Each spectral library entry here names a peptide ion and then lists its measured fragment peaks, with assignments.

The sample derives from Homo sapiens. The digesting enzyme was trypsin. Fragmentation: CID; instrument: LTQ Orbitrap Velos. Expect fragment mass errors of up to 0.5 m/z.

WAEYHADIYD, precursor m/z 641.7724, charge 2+
<pre>
986.56:1000 <b8>
297.08:602 <y2>
561.32:547
987.55:504 <b8+i>
575.34:453 <b9(2+)>
632.91:416 <p-H2O(2+)>
624.33:410
623.34:370
592.37:241
626.47:229
561.97:224
625.57:217
493.93:211
1025.57:211 <y8>
615.81:208
576.08:200
629.55:184
577.43:174
963.55:166
873.55:165 <b7>
611.49:151
593.44:151
567.39:146
597.25:142
539.54:142
585.33:138
631.32:131
258.10:126 <b2>
496.51:122
896.45:122 <y7>
614.53:120
298.12:119
617.41:119
596.32:117 <y5>
627.29:115
874.57:113 <b7+i>
968.45:113 <b8-H2O>
552.75:107
619.28:106
601.55:104
604.79:102
964.67:101
969.48:100
510.66:98
606.48:97
527.97:96
607.98:95
479.77:94
632.22:94
620.93:94
687.41:92 <b5>
604.08:91
582.09:90
761.84:88
535.34:86
526.56:85
566.35:83
1149.80:83 <b9>
609.46:82
428.50:82
581.17:82
633.59:82
410.21:82 <y3>
854.89:81
</pre>
Confidence: 99%

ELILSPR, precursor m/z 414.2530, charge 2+
<pre>
359.21:1000 <y3>
472.32:506 <y4>
405.26:426 <p-H2O(2+)>
451.31:368 <b4-H2O>
338.35:347 <b3-H2O>
272.17:260 <y2>
396.31:222
293.17:180 <y5(2+)>
585.38:166 <y5>
423.22:163
538.33:137 <b5-H2O>
360.20:133 <y3+i>
310.21:125
243.08:108 <b2>
356.21:107 <b3>
452.32:96 <b4-H2O+i>
473.47:89 <y4+i>
397.01:73
215.22:73 <a2>
381.46:62
598.52:53
404.34:51
229.09:50
328.22:45 <a3>
520.38:44
586.53:43 <y5+i>
539.52:41 <b5-H2O+i>
327.15:40
339.44:39
601.42:39
599.33:37
273.30:35
595.47:33
201.27:32
424.52:32
406.06:32
521.44:29
227.31:27
199.23:26
197.34:26
556.56:25
392.43:25
357.39:25 <b3+i>
294.00:24
301.32:23
362.36:23
363.93:23
190.04:20
244.25:19
408.56:18
306.74:17
495.50:16
355.32:15
485.49:15
469.51:15
391.54:14
225.30:14
510.44:13
398.58:13
214.08:12
395.47:12
129.28:11
417.61:11
368.51:11
</pre>
Confidence: 95%

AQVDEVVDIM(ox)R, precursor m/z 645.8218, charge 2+
<pre>
550.30:1000 <y4>
992.50:884 <y8>
585.30:736
1091.62:735 <y9>
748.42:442 <y6>
741.36:420 <b7>
993.52:338 <y8+i>
1092.58:334 <y9+i>
543.29:302 <b5>
435.23:290 <y3>
628.45:268
877.47:264 <y7>
371.28:201
636.63:191
200.11:180 <b2>
551.27:177 <y4+i>
481.42:169
344.10:163
299.15:158 <b3>
637.37:145
749.43:136 <y6+i>
614.07:130
623.43:128
322.20:126 <y2>
625.44:123
627.42:122
878.44:117 <y7+i>
613.00:115
586.44:114
546.67:109
514.20:105
368.31:104
742.41:104 <b7+i>
611.54:100
425.60:96
414.19:95 <b4>
856.52:92 <b8>
723.51:92
626.51:91
969.53:91 <b9>
1116.56:91 <b10>
629.30:88
515.54:87
578.38:86
624.32:84
526.31:81 <b5-NH3>
544.57:80
443.30:79
554.30:79
240.09:79
601.98:79
618.23:77
525.30:76 <b5-H2O>
386.33:76 <a4>
615.06:74
385.27:73
649.39:73 <y5>
797.98:69
215.15:67
724.37:65
542.37:65
815.45:64
245.07:64
480.29:64
</pre>
Confidence: 99%